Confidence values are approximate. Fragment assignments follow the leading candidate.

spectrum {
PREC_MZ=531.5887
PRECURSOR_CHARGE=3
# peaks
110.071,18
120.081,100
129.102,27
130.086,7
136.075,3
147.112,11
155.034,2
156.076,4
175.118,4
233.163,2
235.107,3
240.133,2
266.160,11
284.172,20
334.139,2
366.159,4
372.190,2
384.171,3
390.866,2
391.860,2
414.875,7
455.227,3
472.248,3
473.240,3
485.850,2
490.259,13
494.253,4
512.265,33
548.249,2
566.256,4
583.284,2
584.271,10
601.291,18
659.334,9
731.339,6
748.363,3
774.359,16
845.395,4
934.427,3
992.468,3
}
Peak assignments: 147.112 -> y1; 284.172 -> y2; 512.265 -> y4; 659.334 -> y5; 774.359 -> y6; 845.395 -> y7; 992.468 -> y8; 372.190 -> b3; 473.240 -> b4; 601.291 -> b5; 748.363 -> b6; 934.427 -> b8; 129.102 -> y1-H2O; 130.086 -> y1-NH3; 266.160 -> y2-H2O; 494.253 -> y4-H2O; 240.133 -> b2-NH3; 120.081 -> b2-H2O 2+; 455.227 -> b4-H2O; 583.284 -> b5-H2O; 584.271 -> b5-NH3; 731.339 -> b6-NH3; 334.139 -> int FAD; 366.159 -> int PMH; 110.071 -> H immonium
Match: KQN(+0.98)TQFADFPMHK
Reliability: 70%
Lower-ranked matches: KQ(+0.98)NTQFADFPMHK 25%
The peaks do not settle the modification site.

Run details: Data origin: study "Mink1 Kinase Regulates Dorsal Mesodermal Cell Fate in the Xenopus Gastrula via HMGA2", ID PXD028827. The specimen is from Xenopus tropicalis. Sample conditions: material: whole embryo lysate, soluble fraction; genotype: mink1 crispant; treatment: Cas9 with mink1 sgRNA injection; time: stage 12. Spectrometer: LTQ Orbitrap Elite.